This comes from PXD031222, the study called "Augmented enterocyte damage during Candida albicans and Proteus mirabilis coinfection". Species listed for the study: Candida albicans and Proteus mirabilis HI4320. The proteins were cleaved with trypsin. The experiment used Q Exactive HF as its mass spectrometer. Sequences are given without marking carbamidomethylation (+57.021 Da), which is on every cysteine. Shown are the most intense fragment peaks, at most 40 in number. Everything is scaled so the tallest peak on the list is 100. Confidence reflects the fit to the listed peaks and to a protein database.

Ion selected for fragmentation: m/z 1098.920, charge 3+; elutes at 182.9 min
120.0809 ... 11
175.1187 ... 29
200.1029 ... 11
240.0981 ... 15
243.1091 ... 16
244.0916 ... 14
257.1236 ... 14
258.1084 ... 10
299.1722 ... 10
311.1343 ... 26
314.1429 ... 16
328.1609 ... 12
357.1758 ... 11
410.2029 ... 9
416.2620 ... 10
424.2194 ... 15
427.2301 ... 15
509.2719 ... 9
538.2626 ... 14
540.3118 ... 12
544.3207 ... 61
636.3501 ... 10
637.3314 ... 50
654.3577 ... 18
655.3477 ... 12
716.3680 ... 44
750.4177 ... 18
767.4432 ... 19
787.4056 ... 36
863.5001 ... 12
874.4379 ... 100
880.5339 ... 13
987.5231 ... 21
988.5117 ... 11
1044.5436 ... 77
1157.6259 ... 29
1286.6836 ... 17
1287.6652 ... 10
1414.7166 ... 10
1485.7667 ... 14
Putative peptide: QQALNVLINQALLDQFAQELGISAGDQQIR - firm
PTMs: none
Cleavages seen: 16 of 29
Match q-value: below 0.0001
Organism: Proteus mirabilis
Precursor neutral mass: 3293.738 Da
Order not fixed by the main ion series: L4-V6, N9-F16, Q18-E19, G25-D26, Q28-I29
Fragment ions: 120.0809 [immonium F], 175.1187 [y1], 200.1029 [internal QA], 240.0981 [b2-NH3], 243.1091 [internal NQ], 244.0916 [internal DQ], 257.1236 [b2], 258.1084 [internal QE], 299.1722 [internal ALN], 311.1343 [b3-NH3], 328.1609 [b3], 357.1758 [internal LDQ], 416.2620 [y3], 424.2194 [b4-NH3], 427.2301 [internal QALN], 538.2626 [b5-NH3], 544.3207 [y4], 636.3501 [b6-H2O], 637.3314 [b6-NH3], 654.3577 [b6], 716.3680 [y6], 750.4177 [b7-NH3], 767.4432 [b7], 787.4056 [y7], 863.5001 [b8-NH3], 874.4379 [y8], 880.5339 [b8], 987.5231 [y9], 1044.5436 [y10], 1157.6259 [y11], 1414.7166 [y13], 1485.7667 [y14]